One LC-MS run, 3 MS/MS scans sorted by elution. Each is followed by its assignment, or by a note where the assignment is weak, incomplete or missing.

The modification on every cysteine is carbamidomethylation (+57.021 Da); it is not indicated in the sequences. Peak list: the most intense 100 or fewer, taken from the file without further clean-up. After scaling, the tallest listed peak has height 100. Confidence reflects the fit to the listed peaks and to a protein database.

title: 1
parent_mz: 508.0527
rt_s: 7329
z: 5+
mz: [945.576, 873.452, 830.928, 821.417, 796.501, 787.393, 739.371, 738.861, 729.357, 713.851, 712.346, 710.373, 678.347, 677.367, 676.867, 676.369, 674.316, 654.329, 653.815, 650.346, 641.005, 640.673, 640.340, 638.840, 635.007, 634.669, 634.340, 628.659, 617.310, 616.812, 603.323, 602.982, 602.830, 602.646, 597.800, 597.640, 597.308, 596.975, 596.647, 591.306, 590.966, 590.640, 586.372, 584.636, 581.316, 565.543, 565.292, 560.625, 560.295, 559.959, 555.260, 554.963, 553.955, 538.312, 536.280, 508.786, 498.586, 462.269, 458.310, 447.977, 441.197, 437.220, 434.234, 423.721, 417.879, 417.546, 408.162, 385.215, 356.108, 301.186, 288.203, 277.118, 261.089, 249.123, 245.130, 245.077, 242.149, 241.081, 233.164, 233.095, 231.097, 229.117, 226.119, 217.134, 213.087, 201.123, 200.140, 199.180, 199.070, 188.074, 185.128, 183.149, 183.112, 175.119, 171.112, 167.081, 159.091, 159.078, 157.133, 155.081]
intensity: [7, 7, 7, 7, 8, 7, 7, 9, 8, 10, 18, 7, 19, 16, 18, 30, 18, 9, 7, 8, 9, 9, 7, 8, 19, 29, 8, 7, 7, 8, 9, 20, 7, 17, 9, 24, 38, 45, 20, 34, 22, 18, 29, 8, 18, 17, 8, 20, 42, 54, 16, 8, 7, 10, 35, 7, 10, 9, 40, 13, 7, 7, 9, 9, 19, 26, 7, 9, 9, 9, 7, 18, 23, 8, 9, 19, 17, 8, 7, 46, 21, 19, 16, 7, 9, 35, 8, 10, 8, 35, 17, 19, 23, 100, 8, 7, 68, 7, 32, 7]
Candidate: no confident match

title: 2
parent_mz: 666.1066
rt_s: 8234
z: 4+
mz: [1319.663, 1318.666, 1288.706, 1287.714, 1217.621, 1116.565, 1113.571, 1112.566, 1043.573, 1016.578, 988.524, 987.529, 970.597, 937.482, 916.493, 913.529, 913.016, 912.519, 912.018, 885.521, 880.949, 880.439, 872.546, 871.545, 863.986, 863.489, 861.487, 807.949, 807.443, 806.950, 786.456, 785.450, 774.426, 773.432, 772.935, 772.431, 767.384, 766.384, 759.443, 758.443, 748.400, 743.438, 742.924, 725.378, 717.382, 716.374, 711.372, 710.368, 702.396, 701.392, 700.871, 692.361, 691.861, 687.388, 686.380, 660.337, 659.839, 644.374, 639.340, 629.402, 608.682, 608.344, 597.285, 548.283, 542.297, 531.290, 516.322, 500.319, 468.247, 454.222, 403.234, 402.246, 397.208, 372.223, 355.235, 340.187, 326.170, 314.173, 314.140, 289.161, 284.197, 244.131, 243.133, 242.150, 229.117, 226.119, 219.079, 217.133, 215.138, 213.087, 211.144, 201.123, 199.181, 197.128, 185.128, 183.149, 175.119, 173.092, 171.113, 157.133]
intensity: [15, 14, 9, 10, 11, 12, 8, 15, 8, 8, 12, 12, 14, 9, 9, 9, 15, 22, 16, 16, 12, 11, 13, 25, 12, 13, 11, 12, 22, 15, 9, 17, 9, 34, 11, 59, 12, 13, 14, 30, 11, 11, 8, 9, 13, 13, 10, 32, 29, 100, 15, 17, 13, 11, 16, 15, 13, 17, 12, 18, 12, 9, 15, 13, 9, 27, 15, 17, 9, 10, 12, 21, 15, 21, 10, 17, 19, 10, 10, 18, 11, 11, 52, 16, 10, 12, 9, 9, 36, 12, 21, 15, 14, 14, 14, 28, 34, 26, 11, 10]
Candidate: none found
A peptide near this m/z would explain some peaks: TALEDASSVAGLLITTEAMVADKPQK, charge 4, m/z 665.60; its peaks: b2 173.092, y3 372.223, y4 500.319, y6 686.380, y7 785.450, y8 916.493, y9 987.529, y10 1116.565, y11 1217.621, y12 1318.666

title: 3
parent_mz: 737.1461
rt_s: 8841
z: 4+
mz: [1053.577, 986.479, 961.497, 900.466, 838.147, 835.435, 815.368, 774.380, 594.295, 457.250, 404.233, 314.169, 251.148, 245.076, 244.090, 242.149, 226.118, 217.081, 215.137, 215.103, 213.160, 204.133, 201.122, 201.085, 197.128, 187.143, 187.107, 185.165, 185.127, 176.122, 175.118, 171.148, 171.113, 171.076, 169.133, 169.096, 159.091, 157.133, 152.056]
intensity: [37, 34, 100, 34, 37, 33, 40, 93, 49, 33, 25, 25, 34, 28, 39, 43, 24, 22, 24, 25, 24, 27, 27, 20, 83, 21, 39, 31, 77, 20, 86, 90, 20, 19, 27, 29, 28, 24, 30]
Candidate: no confident match

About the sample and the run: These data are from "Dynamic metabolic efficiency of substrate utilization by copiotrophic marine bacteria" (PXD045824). The study covers Alteromonas macleodii and Ruegeria pomeroyi DSS-3. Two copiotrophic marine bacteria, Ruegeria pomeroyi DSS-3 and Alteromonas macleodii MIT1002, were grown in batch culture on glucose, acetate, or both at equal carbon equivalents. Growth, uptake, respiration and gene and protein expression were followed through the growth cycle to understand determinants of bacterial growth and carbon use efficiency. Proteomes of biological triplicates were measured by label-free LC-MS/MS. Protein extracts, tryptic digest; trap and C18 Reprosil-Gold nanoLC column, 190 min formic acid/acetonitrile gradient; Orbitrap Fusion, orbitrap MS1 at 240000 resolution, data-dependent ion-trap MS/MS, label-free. Conditions of this sample: strain: DSS-3; material: cells; medium: glucose + acetate. Proteins were subjected to digestion with trypsin. Source instrument: Orbitrap Fusion.